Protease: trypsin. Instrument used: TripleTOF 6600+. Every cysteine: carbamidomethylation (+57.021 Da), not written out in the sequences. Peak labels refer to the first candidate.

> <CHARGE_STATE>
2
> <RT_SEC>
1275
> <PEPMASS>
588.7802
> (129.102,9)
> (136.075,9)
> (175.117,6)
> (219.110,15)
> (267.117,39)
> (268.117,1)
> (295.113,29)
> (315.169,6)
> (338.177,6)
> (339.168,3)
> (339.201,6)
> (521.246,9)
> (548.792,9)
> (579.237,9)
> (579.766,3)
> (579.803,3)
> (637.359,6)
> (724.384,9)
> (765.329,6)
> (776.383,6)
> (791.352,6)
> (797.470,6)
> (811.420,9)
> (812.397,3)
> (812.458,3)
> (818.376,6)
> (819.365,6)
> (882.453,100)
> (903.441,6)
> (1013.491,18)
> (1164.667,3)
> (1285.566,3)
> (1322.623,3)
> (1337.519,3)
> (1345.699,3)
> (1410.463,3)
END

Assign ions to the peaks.
y1+ +R 175.117; y2+ +Y 338.177; y5+ +CLL 724.384; y6+ +S 811.420; y7+ +A 882.453; y8+ +M 1013.491; b2+ +YM 295.113; a2+ 267.117; prec-H2O++ 579.766; imm(Y) 136.075

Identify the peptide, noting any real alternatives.
* YMASCLLYR (99%)

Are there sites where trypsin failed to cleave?
None.

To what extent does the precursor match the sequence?
The m/z calculates to 588.7806, so the error is -0.8 ppm.